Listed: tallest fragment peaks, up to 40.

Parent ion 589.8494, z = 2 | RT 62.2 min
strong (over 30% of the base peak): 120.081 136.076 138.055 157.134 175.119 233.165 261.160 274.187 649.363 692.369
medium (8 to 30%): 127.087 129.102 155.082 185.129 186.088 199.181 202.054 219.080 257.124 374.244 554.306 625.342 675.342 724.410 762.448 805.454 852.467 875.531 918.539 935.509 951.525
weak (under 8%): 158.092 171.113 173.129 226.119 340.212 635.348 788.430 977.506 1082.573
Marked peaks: F immonium at 120.081; y1-NH3 at 158.092; internal IG at 171.113; y1 at 175.119; a2 at 233.165; b2 at 261.160; b3 at 374.244; y5 at 635.348; y6-NH3 at 675.342; y6 at 692.369; y7-NH3 at 788.430; y7 at 805.454; y8 at 918.539
Candidates, best first:
- LFLIGTTSK[Carbamyl]R | 85%
PTMs: carbamylation on K9 | Elemental formula: C53H91N15O15 | Matched intensity: 51% | Protein's organism: Salpingoeca rosetta

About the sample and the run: Digestion of the proteins employed trypsin.